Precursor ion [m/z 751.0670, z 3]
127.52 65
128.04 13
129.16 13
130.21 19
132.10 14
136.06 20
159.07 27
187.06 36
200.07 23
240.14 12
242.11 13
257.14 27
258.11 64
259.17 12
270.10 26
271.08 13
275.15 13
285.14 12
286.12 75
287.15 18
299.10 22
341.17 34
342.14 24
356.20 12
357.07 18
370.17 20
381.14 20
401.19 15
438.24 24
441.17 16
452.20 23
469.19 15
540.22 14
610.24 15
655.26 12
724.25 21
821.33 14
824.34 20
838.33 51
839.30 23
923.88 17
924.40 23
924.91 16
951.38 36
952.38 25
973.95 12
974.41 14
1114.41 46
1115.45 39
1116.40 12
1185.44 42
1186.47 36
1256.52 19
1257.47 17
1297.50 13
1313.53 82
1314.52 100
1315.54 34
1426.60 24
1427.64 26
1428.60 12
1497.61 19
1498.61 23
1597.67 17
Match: VWAQGIVAIGAAYLNNGDYKK
Confidence: secure, 99%
PTMs: none
Chemical formula: C104H159N27O29
Calculated mass: 2250.1797 Da
Error: -0.2 ppm
Intensity explained: 51%
From protein: Phosphoribosyl-AMP cyclohydrolase (Tery_2918, Q110I9)
Taxon: Trichodesmium erythraeum
Order taken from the database: V1-W2, Q4-I6, G17-D18
Fragment matches:
imm Y	136.06
imm W	159.07
y2-H2O	257.14
a2 or y2-NH3	258.11
y2	275.15
b2	286.12
b3	357.07
y3	438.24
y5	610.24
b6	655.26
y6	724.25
b16^2 or y7-NH3	821.33
y7	838.33
y7 isotope	839.30
y8	951.38
y8 isotope	952.38
y19-H2O^2	974.41
y9	1114.41
y9 isotope	1115.45
y10	1185.44
y10 isotope	1186.47
y11	1256.52
y11 isotope	1257.47
y12	1313.53
y13	1426.60
y13 isotope	1427.64
y14	1497.61

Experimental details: The sample material stems from Trichodesmium erythraeum IMS101. Sample conditions: strain: IMS101. Enzymatic digestion was performed using trypsin. These spectra were measured on Orbitrap Fusion. MS2 resolution: low (0.5 m/z tolerance).